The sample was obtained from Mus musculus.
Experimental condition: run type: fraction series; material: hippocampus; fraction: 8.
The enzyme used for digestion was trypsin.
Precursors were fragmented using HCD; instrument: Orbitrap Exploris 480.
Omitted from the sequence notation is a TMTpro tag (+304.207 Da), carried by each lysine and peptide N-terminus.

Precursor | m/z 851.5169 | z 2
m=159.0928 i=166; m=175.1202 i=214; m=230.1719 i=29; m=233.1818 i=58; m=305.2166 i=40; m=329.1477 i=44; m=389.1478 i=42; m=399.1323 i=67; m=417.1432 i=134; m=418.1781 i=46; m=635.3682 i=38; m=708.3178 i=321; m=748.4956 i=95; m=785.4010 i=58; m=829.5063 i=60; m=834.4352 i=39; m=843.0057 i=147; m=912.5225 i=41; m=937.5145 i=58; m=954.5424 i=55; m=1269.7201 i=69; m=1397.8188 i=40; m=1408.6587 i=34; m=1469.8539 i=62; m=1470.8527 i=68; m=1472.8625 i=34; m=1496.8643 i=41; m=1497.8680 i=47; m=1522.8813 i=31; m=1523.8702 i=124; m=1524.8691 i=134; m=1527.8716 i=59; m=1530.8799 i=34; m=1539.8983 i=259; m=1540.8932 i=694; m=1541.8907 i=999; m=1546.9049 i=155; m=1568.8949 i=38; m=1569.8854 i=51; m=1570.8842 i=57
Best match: TQTYRPLSK [fairly confident, 90%]
PTMs: only the fixed ones | Formula: C64[13C]14H130N16[15N]4O21 | Calculated monoisotopic mass: 1701.0070 Da | Precursor mass error: +7.2 ppm | Intensity explained: 9% | Source protein: Sorbin and SH3 domain-containing protein 2 (Sorbs2, Q3UTJ2) | Protein's organism: Mus musculus | Neutral mass: 1701.019 Da | Residues the ladder does not order: T1-T3, Y4-R5, P6-K9
Peak identities: prec-NH3(2+) 843.0057, y4 748.4956, b5-NH3 937.5145, b5 954.5424, intact tag 305.2166, b3 635.3682